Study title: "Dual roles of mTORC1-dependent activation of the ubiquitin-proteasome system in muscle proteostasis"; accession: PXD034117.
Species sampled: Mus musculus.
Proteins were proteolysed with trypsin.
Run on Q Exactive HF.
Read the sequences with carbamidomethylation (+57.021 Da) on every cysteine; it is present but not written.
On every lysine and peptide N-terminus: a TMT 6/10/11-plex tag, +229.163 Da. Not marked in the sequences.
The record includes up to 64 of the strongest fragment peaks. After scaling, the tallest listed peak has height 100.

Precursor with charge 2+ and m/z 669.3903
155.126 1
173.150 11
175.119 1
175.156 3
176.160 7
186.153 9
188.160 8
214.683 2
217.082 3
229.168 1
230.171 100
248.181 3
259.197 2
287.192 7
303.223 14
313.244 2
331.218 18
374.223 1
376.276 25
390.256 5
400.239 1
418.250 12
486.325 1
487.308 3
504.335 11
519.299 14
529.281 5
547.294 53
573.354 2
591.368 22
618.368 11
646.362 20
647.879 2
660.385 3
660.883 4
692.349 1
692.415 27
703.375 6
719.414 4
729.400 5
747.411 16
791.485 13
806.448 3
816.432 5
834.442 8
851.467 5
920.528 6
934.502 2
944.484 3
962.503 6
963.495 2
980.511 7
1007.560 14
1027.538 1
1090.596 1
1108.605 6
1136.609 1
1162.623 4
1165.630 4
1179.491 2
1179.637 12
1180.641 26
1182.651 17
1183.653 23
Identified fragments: {"tag ion": 230.171, "b(3)": 547.294, "y(4)": 692.415, "y(1)": 376.276, "y(3)": 591.368, "b(4)": 646.362, "b(1)": 331.218, "b(5)": 747.411, "a(3)": 519.299, "y(7)": 1007.560, "a(1)": 303.223, "y(5)": 791.485, "b(2)": 418.250, "y(2)": 504.335, "a(4)": 618.368, "b(6)": 834.442, "b(7)": 962.503, "y(6)": 920.528, "b(3)-H2O": 529.281, "b(6)-H2O": 816.432, "a(2)": 390.256, "b(5)-H2O": 729.400, "a(5)": 719.414, "precursor-H2O²⁺ 13C": 660.883, "precursor-H2O²⁺": 660.385, "y(2)-NH3": 487.308, "b(7)-H2O": 944.484, "internal SE": 217.082, "a(6)": 806.448, "y(3)-H2O": 573.354, "a(7)": 934.502, "b(2)-H2O": 400.239, "y(2)-H2O": 486.325}
Possible peptides:
- TSEVTSQK, 99%
Elemental formula: C51[13C]8H102N12[15N]2O20; Error: +4.2 ppm; Intensity explained: 71%; Cleavages seen: 7 of 7; Order not shown by the fragments: none